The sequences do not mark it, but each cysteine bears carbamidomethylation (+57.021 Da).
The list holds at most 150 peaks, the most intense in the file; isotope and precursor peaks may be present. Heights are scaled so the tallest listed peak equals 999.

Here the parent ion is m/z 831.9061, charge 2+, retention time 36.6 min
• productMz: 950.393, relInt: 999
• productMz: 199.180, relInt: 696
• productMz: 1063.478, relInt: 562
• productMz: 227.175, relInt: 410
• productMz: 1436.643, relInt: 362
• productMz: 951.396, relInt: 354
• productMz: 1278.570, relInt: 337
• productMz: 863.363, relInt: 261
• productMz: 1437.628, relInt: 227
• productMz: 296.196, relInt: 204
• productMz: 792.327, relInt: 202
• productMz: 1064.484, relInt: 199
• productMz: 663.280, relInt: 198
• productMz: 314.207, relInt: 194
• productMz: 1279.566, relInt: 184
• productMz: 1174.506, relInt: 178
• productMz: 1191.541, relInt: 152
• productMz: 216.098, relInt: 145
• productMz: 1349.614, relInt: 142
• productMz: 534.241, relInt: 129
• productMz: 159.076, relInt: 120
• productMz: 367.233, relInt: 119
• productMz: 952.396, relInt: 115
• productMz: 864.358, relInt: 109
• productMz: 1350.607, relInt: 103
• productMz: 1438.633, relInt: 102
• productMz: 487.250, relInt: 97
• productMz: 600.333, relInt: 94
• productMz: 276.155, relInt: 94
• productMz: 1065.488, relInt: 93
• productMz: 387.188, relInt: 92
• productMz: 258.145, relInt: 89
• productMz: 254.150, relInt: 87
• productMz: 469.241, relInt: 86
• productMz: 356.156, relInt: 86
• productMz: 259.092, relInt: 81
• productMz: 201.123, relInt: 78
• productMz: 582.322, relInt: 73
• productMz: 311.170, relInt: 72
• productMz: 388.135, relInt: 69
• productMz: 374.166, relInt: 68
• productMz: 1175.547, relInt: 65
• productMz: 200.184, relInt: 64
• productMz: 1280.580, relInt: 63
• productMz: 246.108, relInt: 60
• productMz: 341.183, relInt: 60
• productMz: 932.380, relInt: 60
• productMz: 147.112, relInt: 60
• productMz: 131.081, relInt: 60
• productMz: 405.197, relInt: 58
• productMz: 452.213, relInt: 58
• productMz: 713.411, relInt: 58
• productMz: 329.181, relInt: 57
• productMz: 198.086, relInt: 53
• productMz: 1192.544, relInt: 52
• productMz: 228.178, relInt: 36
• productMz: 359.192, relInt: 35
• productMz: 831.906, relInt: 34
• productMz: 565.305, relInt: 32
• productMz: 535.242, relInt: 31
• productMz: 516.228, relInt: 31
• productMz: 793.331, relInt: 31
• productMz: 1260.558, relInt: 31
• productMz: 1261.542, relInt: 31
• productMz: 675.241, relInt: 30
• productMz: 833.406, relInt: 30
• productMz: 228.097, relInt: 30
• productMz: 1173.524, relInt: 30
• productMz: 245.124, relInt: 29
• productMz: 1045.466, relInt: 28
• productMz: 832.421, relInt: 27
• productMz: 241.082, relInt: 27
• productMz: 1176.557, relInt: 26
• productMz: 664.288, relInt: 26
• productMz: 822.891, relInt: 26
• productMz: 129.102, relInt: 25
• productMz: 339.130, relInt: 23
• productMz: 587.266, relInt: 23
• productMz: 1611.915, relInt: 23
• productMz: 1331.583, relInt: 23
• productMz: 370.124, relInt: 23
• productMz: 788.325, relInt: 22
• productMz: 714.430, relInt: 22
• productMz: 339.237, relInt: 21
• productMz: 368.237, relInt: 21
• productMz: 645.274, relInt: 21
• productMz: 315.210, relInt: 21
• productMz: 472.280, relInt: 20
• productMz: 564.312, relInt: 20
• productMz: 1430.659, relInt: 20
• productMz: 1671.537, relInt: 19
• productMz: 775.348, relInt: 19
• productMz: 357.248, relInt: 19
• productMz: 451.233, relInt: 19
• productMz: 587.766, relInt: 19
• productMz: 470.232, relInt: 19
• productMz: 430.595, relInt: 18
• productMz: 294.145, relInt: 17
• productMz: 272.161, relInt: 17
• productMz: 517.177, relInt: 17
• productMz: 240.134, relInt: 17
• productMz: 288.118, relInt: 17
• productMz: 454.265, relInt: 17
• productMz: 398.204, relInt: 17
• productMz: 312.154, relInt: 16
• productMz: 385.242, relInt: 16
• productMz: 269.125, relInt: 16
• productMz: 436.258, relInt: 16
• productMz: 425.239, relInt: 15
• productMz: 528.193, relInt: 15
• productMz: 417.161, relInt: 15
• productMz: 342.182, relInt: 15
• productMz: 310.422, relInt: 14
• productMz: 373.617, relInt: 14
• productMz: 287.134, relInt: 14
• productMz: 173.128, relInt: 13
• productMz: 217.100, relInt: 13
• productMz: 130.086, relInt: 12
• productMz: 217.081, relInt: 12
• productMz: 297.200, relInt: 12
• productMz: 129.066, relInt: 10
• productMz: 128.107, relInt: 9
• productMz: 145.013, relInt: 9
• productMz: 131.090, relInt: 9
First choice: LLSASQLSAEEEEEK
Estimated probability: 0.99
Runners-up: none found
Modifications: none; Formula: C69H115N17O30; Error: -1.2 ppm; Backbone bonds with an ion: 13 of 14; Source protein: Homeobox protein Hox-B6 (HOXB6, P17509); Position in protein: 207-221; Taxon: Homo sapiens; Stretches of unproven order: none
Explained peaks: y_8 = 950.393, a_2 = 199.180, y_9 = 1063.478, b_2 = 227.175, y_13 = 1436.643, y_8 13C = 951.396, y_11 = 1278.570, y_7 = 863.363, b_3-H2O = 296.196, y_6 = 792.327, y_9 13C = 1064.484, y_5 = 663.280, b_3 = 314.207, y_11 13C = 1279.566, y_10-NH3 = 1174.506, y_10 = 1191.541, internal SQ = 216.098, y_12 = 1349.614, y_4 = 534.241, internal SA = 159.076, b_4-H2O = 367.233, y_8 13C2 = 952.396, y_12 13C = 1350.607, b_6 = 600.333, y_2 = 276.155, y_9 13C2 = 1065.488, y_3-H2O = 387.188, y_2-H2O = 258.145, internal LSA-H2O = 254.150, internal EE = 259.092, internal LS = 201.123, b_6-H2O = 582.322, internal SQL-H2O = 311.170, internal EEE = 388.135, internal SASQ = 374.166, a_2 13C = 200.184, y_11 13C2 = 1280.580, internal SAS = 246.108, y_8-H2O = 932.380, y_1 = 147.112, internal SA-CO = 131.081, y_3 = 405.197, b_7 = 713.411, internal SQL = 329.181, internal SQ-H2O = 198.086, y_10 13C = 1192.544, b_2 13C = 228.178, internal LSAS = 359.192, precursor²⁺ = 831.906, y_4 13C = 535.242, y_4-H2O = 516.228, y_6 13C = 793.331, y_11-H2O = 1260.558, y_11-NH3 = 1261.542, internal SAS-H2O = 228.097, y_10-H2O = 1173.524, y_9-H2O = 1045.466, internal EE-H2O = 241.082, y_5 13C = 664.288, precursor-H2O²⁺ = 822.891, y_1-H2O = 129.102, y_10-H2O²⁺ = 587.266, y_12-H2O = 1331.583, internal EEE-H2O = 370.124, b_4-H2O 13C = 368.237, y_5-H2O = 645.274, b_3 13C = 315.210, b_5 = 472.280, a_4 = 357.248, y_10-H2O²⁺ 13C = 587.766, internal LSA = 272.161, internal EEEE = 517.177, internal SAE = 288.118, b_5-H2O = 454.265, b_4 = 385.242, internal ASQ-H2O = 269.125, internal SAEE = 417.161, internal ASQ = 287.134, internal LS-CO = 173.128, internal SQ 13C = 217.100, y_1-NH3 = 130.086, b_3-H2O 13C = 297.200

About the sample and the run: Material from Homo sapiens was analysed. Protease: trypsin. The method of fragmentation was HCD.